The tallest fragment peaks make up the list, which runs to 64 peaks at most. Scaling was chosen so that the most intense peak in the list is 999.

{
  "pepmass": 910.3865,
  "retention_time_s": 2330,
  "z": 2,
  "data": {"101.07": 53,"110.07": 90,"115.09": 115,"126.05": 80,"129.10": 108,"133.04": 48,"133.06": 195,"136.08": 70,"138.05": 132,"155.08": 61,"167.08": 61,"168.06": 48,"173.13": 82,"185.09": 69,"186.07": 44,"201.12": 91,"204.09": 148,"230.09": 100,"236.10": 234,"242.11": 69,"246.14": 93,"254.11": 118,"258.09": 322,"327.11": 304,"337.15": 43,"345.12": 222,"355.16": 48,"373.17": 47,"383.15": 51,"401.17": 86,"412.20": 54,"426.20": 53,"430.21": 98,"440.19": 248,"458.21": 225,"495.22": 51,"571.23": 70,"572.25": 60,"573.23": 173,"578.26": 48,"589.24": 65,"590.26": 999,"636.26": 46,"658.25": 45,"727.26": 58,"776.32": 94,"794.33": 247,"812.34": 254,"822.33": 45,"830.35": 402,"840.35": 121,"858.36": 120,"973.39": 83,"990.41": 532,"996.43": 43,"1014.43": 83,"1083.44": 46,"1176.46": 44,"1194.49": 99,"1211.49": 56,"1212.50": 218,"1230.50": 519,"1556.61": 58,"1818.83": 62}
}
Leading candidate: GPSPSSTSEPSSEPC[+57.0215]SIN (fairly confident)
Modified residues: carbamidomethylation on C15
Elemental formula: C72H114N20O33S
Share of listed intensity explained: 67%
Taxon: Mus musculus
Fragment ions: y5 590.26, y9 990.41, b13 1230.50, b9 830.35, internal PC[+57.0215] 258.09, internal PC[+57.0215]S-H2O 327.11, b9-H2O 812.34, internal PC[+57.0215]SI 458.21, internal PC[+57.0215]S 345.12, b13-H2O 1212.50, y1 133.06, y5-NH3 573.23, internal PC[+57.0215]-CO 230.09, y2 246.14, internal SI 201.12, internal SEPS 401.17, y9-NH3 973.39, b11 1014.43, internal SI-CO 173.13, b3 242.11, internal PS 185.09, internal PSSTSE 589.24, b2 155.08, internal PS-H2O 167.08, y5-H2O 572.25, b16-H2O 1556.61, b5 426.20, b6-H2O 495.22, imm(C(cam)) 133.04, internal PSST 373.17, b12-H2O 1083.44, internal PSSEPC[+57.0215] 658.25, b11-H2O 996.43

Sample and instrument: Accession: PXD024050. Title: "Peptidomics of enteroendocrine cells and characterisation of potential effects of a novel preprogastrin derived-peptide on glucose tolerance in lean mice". This sample is of Mus musculus origin. The experiment did not involve protease digestion of the sample. The peptides were measured on Q Exactive.